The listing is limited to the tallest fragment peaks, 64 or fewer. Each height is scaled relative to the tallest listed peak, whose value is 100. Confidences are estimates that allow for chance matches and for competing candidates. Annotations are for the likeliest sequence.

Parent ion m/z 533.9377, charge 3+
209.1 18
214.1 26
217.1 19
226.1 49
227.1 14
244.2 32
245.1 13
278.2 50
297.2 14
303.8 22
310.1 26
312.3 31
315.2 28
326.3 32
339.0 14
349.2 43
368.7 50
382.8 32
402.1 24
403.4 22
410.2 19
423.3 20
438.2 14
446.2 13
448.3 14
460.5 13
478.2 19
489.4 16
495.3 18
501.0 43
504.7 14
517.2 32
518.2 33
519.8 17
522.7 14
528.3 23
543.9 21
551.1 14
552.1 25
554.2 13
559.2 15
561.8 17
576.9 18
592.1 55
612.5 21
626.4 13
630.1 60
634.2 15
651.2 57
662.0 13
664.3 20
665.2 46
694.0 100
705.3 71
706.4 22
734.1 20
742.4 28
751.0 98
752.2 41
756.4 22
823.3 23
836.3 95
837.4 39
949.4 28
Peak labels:
278.2: y2 +MK
349.2: y3 +A
478.2: y4 +E
592.1: y5 +N
705.3: y6 +I
836.3: y7 +M
949.4: y8 +L
543.9: y9²⁺ +H
630.1: y11²⁺ +GD
694.0: y12²⁺ +K
751.0: y13²⁺ +N
501.0: y13³⁺
214.1: b2 +VN
651.2: b6
326.3: b6²⁺
382.8: b7²⁺ +L
448.3: b8²⁺ +M
504.7: b9²⁺ +I
561.8: b10²⁺ +N
626.4: b11²⁺ +E
662.0: b12²⁺ +A
634.2: b6-NH3
706.4: y6 13C
837.4: y7 13C
Peptide candidates:
#1 VNKGDHLMINEAMK, 99%
Elemental formula: C67H114N20O21S2
Calculated monoisotopic mass: 1598.7909 Da
Error: +0.2 ppm
Share of listed intensity explained: 52%
Bonds covered: 11 of 13
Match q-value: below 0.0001
Measured neutral mass: 1598.791 Da

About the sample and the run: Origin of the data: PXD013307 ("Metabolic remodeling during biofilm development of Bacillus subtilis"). The sample comes from Bacillus subtilis subsp. subtilis NCIB 3610 = ATCC 6051 = DSM 10. The sample: strain: NCIB 3610; material: pellicle biofilm cells; time: 28 h. The proteins had been digested by trypsin. Fragmentation | HCD. Fragments were measured at unit resolution, so match them within 0.5 m/z.